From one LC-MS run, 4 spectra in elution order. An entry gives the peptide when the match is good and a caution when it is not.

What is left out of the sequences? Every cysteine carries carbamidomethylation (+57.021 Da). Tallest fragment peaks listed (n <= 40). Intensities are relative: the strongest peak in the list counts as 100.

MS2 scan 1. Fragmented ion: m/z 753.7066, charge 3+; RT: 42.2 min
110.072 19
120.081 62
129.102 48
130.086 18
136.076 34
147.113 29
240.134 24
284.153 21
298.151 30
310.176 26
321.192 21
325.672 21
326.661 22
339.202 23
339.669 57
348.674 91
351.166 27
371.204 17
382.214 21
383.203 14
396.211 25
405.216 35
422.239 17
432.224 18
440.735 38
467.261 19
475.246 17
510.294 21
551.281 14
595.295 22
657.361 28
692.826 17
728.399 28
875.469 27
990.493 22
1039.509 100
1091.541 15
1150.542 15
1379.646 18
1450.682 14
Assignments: y1 +K (147.113); y2 +Y (310.176); y4 +SL (510.294); y5 +F (657.361); y6 +A (728.399); y7 +F (875.469); y8 +D (990.493); y9 +T (1091.541); y12 +SSN (1379.646); y13 +A (1450.682); b3 +RVD (371.204); b5 +SH (595.295); b5++ (298.151); b6++ +T (348.674); b7++ +L (405.216); b8++ +A (440.735); b13++ (692.826); y1-H2O (129.102); y1-NH3 (130.086); b2-NH3++ (120.081); b6-H2O++ (339.669); b7-H2O++ (396.211); b8-NH3++ (432.224); b9-H2O++ (475.246); imm. H (110.072); imm. Y (136.076)
Possible identities: {"RVDSHTLASSNTDFAFSLYK": 0.99}

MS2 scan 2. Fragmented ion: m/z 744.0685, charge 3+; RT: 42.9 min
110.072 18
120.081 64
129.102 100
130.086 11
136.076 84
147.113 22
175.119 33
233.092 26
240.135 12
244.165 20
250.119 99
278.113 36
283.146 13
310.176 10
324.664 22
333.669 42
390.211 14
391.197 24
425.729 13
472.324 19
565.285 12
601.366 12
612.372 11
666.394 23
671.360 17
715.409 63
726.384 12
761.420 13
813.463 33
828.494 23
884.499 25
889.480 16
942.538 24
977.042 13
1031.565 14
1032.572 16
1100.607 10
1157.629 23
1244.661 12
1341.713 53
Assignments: y1 +R (175.119); y4 +ALL (472.324); y5 +E (601.366); y6 +N (715.409); y7 +I (828.494); y8 +N (942.538); y10 +GT (1100.607); y11 +G (1157.629); y12 +S (1244.661); y13 +P (1341.713); y13++ (671.360); y18++ (977.042); b2 +NY (278.113); b3 +I (391.197); b6 +EKI (761.420); b7 +Q (889.480); y14-H2O++ (726.384); a2 (250.119); imm. Y (136.076)
Possible identities: {"NYIEKIQPSGGTNINEALLR": 0.99}

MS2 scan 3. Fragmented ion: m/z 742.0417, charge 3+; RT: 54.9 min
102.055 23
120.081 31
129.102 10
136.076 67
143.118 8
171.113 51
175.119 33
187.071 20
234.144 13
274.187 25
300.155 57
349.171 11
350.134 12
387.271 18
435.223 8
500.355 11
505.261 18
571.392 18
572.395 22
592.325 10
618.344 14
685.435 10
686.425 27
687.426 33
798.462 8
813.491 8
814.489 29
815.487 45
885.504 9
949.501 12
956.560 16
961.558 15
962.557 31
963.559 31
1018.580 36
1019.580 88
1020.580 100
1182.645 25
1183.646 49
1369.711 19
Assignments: y2 +SK (234.144); y3 +D (349.171); y5 +GV (505.261); y6 +L (618.344); y9 +AM[Oxidation]I (949.501); y1-H2O (129.102); y9-CH4SO (885.504); imm. E (102.055); imm. Y (136.076)
Possible identities: {"AAPTEVSLGSAYQAM[Oxidation]ILGVDSK": 0.60}

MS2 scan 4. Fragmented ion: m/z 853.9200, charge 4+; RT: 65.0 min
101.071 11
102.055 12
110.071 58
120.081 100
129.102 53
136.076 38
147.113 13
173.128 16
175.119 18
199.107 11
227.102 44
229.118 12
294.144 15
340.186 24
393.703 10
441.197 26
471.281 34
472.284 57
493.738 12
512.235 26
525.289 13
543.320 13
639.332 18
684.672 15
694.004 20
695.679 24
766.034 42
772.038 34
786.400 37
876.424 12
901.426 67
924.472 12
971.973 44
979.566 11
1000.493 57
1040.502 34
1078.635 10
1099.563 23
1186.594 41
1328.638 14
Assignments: y1 +R (175.119); y4 +HNV (525.289); y5 +N (639.332); y6 +F (786.400); y6++ (393.703); y7 +D (901.426); y8 +V (1000.493); y9 +V (1099.563); y10 +S (1186.594); y17+++ (695.679); b4 (441.197); b5 +A (512.235); b12 (1328.638); b17++ (971.973); b18++ +H (1040.502); b18+++ (694.004); b20+++ +FS (772.038); b23+++ +VVD (876.424); b3-H2O (294.144); int(VE) (229.118); imm. Q (101.071); imm. E (102.055); imm. H (110.071); imm. F (120.081)
Possible identities: {"[Gln->pyro-Glu]-QTVEAMKTILDDLRTEDHFSVVDFNHNVR": 0.90}

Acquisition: Protein cleavage by trypsin. Acquired on Q Exactive HF-X.